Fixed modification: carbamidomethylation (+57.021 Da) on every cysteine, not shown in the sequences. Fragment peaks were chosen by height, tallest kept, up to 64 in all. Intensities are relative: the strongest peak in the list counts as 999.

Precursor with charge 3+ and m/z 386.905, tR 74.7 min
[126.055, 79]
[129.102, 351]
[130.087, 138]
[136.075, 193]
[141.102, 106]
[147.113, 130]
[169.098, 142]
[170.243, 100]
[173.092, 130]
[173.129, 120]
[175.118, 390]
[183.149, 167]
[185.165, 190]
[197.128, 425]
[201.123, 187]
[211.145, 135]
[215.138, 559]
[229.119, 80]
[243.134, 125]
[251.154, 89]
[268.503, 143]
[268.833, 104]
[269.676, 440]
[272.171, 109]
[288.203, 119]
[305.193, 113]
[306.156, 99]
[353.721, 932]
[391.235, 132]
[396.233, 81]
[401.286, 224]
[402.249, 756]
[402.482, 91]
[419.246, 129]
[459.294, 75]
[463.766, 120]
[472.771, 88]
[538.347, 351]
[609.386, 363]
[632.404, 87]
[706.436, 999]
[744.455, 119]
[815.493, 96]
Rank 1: ELLPPAHLIR (99%)
Calculated mass: 1157.6921 Da
Cleavages seen: 8 of 9
Species: Cupriavidus metallidurans
Order taken from the database: E1-L2
Assignments: 141.102 = internal-PA-CO; 169.098 = internal-PA; 175.118 = y(1); 183.149 = internal-LP-CO; 211.145 = internal-LP; 215.138 = a(2); 243.134 = b(2); 268.503 = y(7)³⁺; 269.676 = y(4)²⁺; 288.203 = y(2); 305.193 = y(5)²⁺; 306.156 = internal-PAH; 353.721 = y(6)²⁺; 401.286 = y(3); 402.249 = y(7)²⁺; 538.347 = y(4); 609.386 = y(5); 706.436 = y(6)

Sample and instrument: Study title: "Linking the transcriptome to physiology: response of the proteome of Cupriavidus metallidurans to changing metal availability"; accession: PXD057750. Species: Cupriavidus metallidurans CH34. Sample conditions: medium: Tris-buffered mineral salt medium with sodium gluconate. Digestion of the proteins employed trypsin. Instrument = Orbitrap Exploris 480; fragmentation = HCD.